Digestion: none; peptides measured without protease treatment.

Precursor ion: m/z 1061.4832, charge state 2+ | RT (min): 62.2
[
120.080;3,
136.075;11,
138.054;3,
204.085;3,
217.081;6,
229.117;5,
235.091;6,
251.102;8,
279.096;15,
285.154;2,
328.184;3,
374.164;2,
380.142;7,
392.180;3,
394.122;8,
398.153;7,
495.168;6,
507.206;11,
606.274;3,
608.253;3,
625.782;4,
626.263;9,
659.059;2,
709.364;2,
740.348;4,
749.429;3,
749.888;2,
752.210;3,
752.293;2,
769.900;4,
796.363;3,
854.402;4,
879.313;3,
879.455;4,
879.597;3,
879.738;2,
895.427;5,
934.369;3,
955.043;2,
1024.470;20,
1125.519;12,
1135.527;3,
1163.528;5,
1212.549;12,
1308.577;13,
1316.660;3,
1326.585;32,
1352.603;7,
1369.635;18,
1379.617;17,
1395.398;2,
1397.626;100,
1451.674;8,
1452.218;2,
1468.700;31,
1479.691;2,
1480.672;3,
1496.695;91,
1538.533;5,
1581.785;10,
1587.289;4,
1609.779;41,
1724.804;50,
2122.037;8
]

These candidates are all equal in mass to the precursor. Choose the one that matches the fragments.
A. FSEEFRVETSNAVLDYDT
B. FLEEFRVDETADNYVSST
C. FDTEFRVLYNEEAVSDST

A, FSEEFRVETSNAVLDYDT. Matched b and y fragment ions: 13 for A, 0 for B and 3 for C.

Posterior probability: 99%
Interpreted peaks:
ion	m/z
y2	235.091
y3	398.153
y5	626.263
b6	796.363
b7	895.427
b8	1024.470
b9	1125.519
b10	1212.549
b11	1326.585
b12	1397.626
b13	1496.695
b14	1609.779
b15	1724.804
y2-H2O	217.081
y3-H2O	380.142
y4-H2O	495.168
y5-H2O	608.253
b11-H2O	1308.577
b12-H2O	1379.617
a12	1369.635
a13	1468.700
a14	1581.785
internal VE	229.117
internal DY-CO	251.102
internal DY	279.096
internal NAV	285.154
internal VLD	328.184
internal TSNA	374.164
internal LDY	392.180
internal DYD	394.122
internal LDYD	507.206
immonium F	120.080
immonium Y	136.075